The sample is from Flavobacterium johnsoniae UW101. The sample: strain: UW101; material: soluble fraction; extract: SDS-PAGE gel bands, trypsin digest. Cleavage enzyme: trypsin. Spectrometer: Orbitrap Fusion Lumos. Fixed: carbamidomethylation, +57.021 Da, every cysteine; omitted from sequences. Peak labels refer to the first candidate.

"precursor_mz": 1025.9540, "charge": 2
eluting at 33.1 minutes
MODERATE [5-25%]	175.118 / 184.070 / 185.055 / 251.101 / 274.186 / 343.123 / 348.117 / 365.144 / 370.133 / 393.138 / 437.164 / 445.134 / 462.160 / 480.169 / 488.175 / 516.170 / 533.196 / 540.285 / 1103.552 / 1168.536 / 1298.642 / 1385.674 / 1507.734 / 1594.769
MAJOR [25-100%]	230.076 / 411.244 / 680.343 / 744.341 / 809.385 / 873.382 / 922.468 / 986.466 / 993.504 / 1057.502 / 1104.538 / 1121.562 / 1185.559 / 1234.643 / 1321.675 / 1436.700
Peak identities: 175.118 (y1); 230.076 (b2); 251.101 (internal-YS); 274.186 (y2); 365.144 (a3); 393.138 (b3); 411.244 (y3); 437.164 (internal-YSAD); 462.160 (b4-H2O); 480.169 (b4); 533.196 (b5-H2O); 540.285 (y4); 680.343 (y6-CH4SO); 744.341 (y6); 809.385 (y7-CH4SO); 873.382 (y7); 922.468 (y8-CH4SO); 986.466 (y8); 993.504 (y9-CH4SO); 1057.502 (y9); 1121.562 (y10-CH4SO); 1168.536 (y10-NH3); 1185.559 (y10); 1234.643 (y11-CH4SO); 1298.642 (y11); 1321.675 (y12-CH4SO); 1385.674 (y12); 1436.700 (y13-CH4SO); 1507.734 (y14-CH4SO); 1594.769 (y15-CH4SO)
Call: N[Deamidated]NYSADSIQALEGM[Oxidation]EHVR (60%); alternatively NN[Deamidated]YSADSIQALEGM[Oxidation]EHVR (40%)
The fragments leave the site open.
Species: Flavobacterium johnsoniae | Observed mass: 2049.893 Da